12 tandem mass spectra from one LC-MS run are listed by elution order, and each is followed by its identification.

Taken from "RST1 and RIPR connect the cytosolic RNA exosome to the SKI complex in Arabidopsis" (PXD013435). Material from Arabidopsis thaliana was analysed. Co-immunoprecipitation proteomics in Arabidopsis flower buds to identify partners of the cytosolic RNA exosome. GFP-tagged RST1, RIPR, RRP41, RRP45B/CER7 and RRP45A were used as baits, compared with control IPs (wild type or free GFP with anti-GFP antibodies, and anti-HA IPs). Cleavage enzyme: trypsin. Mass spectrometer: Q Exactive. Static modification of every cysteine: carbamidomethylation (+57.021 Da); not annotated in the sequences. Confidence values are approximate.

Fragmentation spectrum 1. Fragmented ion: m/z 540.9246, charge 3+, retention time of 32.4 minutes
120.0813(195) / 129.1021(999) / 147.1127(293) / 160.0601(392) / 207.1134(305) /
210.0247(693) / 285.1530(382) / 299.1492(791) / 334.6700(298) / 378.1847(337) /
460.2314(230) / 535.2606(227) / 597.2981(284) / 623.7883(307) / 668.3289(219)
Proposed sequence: RAMTHASFSQENNK, 0.90
Fragment assignments: {"y1": 147.1127, "b4": 460.2314, "b5": 597.2981, "b5^2": 299.1492, "b6": 668.3289, "b6^2": 334.6700, "b7^2": 378.1847, "b11^2": 623.7883, "y1-18": 129.1021, "imm F": 120.0813}

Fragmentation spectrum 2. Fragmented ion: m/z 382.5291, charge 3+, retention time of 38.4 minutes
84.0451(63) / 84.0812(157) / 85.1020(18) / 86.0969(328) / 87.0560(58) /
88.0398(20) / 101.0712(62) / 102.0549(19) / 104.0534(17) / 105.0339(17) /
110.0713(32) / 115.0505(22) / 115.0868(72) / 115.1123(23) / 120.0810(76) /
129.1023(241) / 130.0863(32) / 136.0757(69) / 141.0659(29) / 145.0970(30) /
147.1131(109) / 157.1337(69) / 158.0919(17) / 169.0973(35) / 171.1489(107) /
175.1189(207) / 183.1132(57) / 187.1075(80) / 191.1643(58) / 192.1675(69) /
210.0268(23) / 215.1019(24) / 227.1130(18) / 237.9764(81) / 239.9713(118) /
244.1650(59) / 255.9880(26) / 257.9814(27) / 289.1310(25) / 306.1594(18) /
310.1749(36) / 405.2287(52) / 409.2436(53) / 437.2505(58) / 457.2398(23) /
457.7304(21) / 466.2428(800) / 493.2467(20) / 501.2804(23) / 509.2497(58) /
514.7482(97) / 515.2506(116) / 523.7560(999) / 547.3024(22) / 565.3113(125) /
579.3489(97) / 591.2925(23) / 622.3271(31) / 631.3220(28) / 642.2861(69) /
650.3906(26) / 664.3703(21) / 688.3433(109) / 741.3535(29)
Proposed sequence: VDSRGPEVMR, 0.99
Fragment assignments: {"y1": 175.1189, "y2": 306.1594, "y3": 405.2287, "y5": 631.3220, "y6": 688.3433, "y8^2": 466.2428, "y9^2": 523.7560, "b2": 215.1019, "b7": 741.3535, "y1-17": 158.0919, "y2-17": 289.1310, "y8-18^2": 457.2398, "y8-17^2": 457.7304, "y9-18^2": 514.7482, "a2": 187.1075, "imm E-18": 84.0451, "imm D": 88.0398, "imm E": 102.0549, "imm M": 104.0534, "y9-18^2 13C": 515.2506}

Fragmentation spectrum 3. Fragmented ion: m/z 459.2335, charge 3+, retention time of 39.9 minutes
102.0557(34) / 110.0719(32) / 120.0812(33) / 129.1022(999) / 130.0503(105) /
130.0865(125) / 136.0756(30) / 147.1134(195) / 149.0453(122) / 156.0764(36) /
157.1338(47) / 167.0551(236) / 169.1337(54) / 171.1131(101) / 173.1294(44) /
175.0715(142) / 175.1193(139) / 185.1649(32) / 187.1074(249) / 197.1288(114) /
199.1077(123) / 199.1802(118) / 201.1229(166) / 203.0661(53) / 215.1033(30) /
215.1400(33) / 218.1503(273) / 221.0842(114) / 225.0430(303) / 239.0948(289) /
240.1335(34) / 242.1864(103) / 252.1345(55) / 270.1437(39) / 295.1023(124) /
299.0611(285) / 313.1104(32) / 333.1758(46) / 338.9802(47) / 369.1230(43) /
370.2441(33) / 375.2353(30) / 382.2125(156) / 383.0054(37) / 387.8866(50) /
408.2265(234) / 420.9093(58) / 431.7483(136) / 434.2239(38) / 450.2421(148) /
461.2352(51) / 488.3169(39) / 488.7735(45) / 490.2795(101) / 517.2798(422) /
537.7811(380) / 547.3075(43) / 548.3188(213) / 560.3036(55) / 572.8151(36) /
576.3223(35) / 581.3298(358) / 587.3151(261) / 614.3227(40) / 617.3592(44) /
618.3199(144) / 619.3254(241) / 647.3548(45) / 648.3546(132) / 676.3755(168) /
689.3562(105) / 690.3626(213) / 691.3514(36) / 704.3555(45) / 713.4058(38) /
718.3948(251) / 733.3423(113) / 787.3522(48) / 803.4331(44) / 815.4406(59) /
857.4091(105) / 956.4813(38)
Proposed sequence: DSVGRSDVVQDAK, 0.99
Fragment assignments: {"y1": 147.1134, "y2": 218.1503, "y3": 333.1758, "y4": 461.2352, "y5": 560.3036, "y10^2": 537.7811, "y11^2": 587.3151, "b2": 203.0661, "y1-18": 129.1022, "y1-17": 130.0865, "y2-17": 201.1229, "a2": 175.0715}

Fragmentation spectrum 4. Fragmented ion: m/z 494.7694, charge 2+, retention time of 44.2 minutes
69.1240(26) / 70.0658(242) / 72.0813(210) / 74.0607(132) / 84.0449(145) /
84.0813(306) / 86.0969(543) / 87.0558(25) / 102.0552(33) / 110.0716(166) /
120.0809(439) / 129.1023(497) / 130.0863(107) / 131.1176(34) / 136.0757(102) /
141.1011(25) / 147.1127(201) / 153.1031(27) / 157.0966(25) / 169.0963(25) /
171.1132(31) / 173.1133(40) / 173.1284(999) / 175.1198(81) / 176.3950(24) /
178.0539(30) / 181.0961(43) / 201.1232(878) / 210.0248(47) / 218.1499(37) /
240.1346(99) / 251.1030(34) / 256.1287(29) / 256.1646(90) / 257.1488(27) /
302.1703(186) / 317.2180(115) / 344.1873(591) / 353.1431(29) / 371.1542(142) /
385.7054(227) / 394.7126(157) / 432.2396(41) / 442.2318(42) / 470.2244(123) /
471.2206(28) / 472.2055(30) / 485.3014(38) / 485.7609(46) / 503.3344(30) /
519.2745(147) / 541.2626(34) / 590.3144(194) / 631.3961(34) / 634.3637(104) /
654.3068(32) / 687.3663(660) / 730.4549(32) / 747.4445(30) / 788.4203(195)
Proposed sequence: SLTPASDVAK, 0.99
Fragment assignments: {"y1": 147.1127, "y2": 218.1499, "y3": 317.2180, "y5": 519.2745, "y6": 590.3144, "y7": 687.3663, "y7^2": 344.1873, "y8": 788.4203, "y8^2": 394.7126, "b2": 201.1232, "b3": 302.1703, "y1-18": 129.1023, "y1-17": 130.0863, "y8-18^2": 385.7054, "b7-18": 654.3068, "a2": 173.1284, "precursor-18^2": 485.7609, "PA-28 internal": 141.1011, "PA internal": 169.0963, "VA internal": 171.1132, "PAS internal": 256.1287, "PASD internal": 371.1542, "PASDV internal": 470.2244, "PASDVA internal": 541.2626, "imm P": 70.0658, "imm V": 72.0813, "imm T": 74.0607, "imm K-17": 84.0813, "imm L/I": 86.0969}

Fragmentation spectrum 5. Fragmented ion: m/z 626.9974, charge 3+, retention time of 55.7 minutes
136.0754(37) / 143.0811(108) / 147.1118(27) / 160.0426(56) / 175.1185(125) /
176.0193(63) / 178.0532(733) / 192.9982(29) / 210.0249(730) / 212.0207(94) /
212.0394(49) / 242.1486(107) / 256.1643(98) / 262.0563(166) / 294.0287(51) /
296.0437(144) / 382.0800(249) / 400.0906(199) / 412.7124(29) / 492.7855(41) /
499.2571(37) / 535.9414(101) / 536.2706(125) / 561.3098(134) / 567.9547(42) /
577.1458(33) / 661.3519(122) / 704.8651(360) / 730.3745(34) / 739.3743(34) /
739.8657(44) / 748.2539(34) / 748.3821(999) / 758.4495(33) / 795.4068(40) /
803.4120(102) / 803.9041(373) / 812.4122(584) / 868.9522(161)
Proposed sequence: AAIQSSAEHGIERAPVSR, 0.90
Fragment assignments: {"y1": 175.1185, "y9^2": 492.7855, "y10^2": 561.3098, "y12^2": 661.3519, "y13^2": 704.8651, "y14^2": 748.3821, "y15^2": 812.4122, "y16^2": 868.9522, "b2": 143.0811, "b3": 256.1643, "y14-18^2": 739.3743, "y14-17^2": 739.8657, "y15-18^2": 803.4120, "y15-17^2": 803.9041, "IQ internal": 242.1486}

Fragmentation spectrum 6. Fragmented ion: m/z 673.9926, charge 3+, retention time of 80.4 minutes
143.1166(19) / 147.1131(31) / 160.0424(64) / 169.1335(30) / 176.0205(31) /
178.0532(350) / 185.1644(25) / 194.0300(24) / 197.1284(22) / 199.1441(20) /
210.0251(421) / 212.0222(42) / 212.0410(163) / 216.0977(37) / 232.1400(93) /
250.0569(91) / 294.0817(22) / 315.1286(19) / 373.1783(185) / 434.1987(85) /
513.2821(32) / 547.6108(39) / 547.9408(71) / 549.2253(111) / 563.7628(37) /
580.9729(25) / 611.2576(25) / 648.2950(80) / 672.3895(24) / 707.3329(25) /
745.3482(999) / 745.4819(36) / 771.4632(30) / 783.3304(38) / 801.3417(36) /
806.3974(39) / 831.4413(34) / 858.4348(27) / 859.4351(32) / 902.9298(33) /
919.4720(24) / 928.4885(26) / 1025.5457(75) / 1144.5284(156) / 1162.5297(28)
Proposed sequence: NTKPPSFSDSTIPVDSDGR, 0.90
Fragment assignments: {"y2": 232.1400, "y4": 434.1987, "y5": 549.2253, "y6": 648.2950, "y7": 745.3482, "y7^2": 373.1783, "y8": 858.4348, "y17^2": 902.9298, "b2": 216.0977, "b8": 859.4351, "b11": 1162.5297, "b11-18": 1144.5284, "PV-28 internal": 169.1335, "PV internal": 197.1284}

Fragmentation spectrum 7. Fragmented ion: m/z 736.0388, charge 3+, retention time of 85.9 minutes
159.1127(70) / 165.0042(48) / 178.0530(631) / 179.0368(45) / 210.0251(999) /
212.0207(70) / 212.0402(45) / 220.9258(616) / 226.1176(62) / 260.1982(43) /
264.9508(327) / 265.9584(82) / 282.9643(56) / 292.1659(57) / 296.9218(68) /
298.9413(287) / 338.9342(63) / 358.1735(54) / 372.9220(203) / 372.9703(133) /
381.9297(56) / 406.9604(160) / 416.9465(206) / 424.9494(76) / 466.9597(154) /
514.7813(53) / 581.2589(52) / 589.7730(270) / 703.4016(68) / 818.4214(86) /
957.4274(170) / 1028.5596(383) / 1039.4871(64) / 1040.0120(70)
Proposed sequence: KNSEAQYKNDPLDSENLLK, 0.90
Fragment assignments: {"y2": 260.1982, "y6": 703.4016, "y7": 818.4214, "y9": 1028.5596, "y9^2": 514.7813, "y18^2": 1039.4871, "b10^2": 589.7730, "b2-17": 226.1176, "b10-17^2": 581.2589}

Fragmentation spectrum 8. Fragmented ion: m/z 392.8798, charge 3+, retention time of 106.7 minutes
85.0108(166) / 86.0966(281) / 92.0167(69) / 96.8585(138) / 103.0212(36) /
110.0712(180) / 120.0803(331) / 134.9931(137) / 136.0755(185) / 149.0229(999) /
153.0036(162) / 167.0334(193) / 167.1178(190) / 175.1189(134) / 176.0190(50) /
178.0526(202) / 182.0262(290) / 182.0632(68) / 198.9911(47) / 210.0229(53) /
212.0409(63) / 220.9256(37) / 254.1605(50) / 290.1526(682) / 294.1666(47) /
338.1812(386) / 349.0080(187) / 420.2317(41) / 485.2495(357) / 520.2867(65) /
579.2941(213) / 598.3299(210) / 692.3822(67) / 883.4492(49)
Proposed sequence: HRLGDLFYR, 0.99
Fragment assignments: {"y1": 175.1189, "y2": 338.1812, "y3": 485.2495, "y4": 598.3299, "y8^2": 520.2867, "b2": 294.1666, "b5": 579.2941, "b5^2": 290.1526, "b6": 692.3822, "b7^2": 420.2317, "imm L/I": 86.0966, "imm H": 110.0712, "imm F": 120.0803, "imm Y": 136.0755}

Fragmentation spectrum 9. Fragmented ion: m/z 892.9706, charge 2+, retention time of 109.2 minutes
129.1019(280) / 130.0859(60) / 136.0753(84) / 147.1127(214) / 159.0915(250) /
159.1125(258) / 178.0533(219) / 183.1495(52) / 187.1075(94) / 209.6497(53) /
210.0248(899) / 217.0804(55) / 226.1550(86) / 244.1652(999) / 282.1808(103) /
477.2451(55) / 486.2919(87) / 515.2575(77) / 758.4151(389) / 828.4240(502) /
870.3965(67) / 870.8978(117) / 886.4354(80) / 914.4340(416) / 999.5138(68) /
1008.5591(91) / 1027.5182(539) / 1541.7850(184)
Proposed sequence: VSLYQDAHIPGNFVPK, 0.90
Fragment assignments: {"y1": 147.1127, "y2": 244.1652, "y7": 758.4151, "y9": 1008.5591, "b2": 187.1075, "b8": 914.4340, "b9": 1027.5182, "b14": 1541.7850, "y1-18": 129.1019, "y1-17": 130.0859, "y2-18": 226.1550, "b3-18": 282.1808, "a2": 159.1125, "a8": 886.4354, "PGNFV internal": 515.2575, "imm Y": 136.0753}

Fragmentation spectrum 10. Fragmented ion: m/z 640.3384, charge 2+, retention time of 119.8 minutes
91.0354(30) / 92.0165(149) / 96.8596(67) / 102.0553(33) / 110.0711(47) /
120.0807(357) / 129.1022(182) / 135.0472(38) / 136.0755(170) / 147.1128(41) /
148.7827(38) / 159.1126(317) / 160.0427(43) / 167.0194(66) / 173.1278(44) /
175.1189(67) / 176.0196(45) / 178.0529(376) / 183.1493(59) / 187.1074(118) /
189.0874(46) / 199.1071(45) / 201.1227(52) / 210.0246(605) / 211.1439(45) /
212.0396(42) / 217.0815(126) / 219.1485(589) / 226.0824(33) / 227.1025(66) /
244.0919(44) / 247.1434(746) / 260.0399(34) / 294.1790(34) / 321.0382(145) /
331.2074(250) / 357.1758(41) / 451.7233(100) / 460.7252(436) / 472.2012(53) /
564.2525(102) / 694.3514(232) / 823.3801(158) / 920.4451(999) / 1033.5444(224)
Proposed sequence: FVLPETFDGVR, 0.99
Fragment assignments: {"y1": 175.1189, "y3": 331.2074, "y6": 694.3514, "y8": 920.4451, "y8^2": 460.7252, "b2": 247.1434, "y8-18^2": 451.7233, "a2": 219.1485, "LP-28 internal": 183.1493, "PE-28 internal": 199.1071, "LP internal": 211.1439, "PE internal": 227.1025, "imm E": 102.0553, "imm F": 120.0807}

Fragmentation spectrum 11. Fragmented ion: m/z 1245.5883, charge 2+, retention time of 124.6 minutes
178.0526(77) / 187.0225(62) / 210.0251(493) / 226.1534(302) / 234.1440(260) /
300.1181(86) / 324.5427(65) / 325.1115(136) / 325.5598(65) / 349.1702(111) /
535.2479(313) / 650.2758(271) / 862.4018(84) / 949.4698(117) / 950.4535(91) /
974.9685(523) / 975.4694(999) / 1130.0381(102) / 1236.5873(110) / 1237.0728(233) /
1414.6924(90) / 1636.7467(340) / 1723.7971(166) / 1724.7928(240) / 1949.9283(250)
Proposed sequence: EISPDPKSPSWTTDSLVDWDSK, 0.90
Fragment assignments: {"y2": 234.1440, "y3": 349.1702, "y4": 535.2479, "y5": 650.2758, "y8": 949.4698, "y14": 1636.7467, "y15": 1723.7971, "y15^2": 862.4018, "y17^2": 974.9685, "b16-17": 1724.7928, "precursor-18^2": 1236.5873, "precursor-17^2": 1237.0728, "PK internal": 226.1534, "SPD internal": 300.1181, "y17^2 13C": 975.4694}

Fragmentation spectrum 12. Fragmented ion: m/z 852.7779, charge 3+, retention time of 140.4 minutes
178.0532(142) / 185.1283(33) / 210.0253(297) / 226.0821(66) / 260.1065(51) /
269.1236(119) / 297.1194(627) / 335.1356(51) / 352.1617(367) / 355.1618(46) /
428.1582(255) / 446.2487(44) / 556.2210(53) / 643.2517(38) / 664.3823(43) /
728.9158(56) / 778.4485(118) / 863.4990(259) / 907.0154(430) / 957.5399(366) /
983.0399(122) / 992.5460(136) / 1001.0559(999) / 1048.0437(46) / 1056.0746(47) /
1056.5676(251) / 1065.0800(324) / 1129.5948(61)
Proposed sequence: [Gln->pyro-Glu]-QNAMQSTSGLVEAIILEVKDRDR, 0.99
Fragment assignments: {"y3": 446.2487, "y11^2": 664.3823, "y12^2": 728.9158, "y13^2": 778.4485, "y15^2": 863.4990, "y16^2": 907.0154, "y17^2": 957.5399, "y18^2": 1001.0559, "y19^2": 1065.0800, "b2": 226.0821, "b3": 297.1194, "b4": 428.1582, "b5": 556.2210, "b6": 643.2517, "y18-17^2": 992.5460, "y19-18^2": 1056.0746, "y19-17^2": 1056.5676, "a3": 269.1236, "AI internal": 185.1283, "MQ internal": 260.1065}